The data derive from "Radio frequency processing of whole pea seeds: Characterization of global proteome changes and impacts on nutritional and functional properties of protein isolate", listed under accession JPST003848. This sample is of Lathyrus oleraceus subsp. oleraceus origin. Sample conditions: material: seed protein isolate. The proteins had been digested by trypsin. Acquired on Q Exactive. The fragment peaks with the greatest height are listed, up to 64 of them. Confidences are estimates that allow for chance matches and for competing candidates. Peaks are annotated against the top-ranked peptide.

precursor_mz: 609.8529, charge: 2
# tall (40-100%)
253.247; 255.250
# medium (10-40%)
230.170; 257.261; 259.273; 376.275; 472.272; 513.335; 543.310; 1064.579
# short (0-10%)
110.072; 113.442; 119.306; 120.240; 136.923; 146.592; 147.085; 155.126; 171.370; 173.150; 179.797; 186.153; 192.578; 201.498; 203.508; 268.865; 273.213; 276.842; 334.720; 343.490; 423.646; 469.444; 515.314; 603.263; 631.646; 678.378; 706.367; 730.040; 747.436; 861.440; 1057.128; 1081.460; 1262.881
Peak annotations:
376.275: y1
513.335: y2
747.436: y4
472.272: b3
543.310: b4
706.367: b5
273.213: a1
515.314: a4
678.378: a5
110.072: Imm-H
230.170: intact tag
Candidate: (+229.16)-AGNAYHK(+229.16) (very likely)
PTMs: a TMT 6/10/11-plex tag on the N-terminus and a TMT 6/10/11-plex tag on K7 | Precursor error: -0.8 ppm | Backbone bonds with an ion: 4 of 6 | Observed mass: 1217.691 Da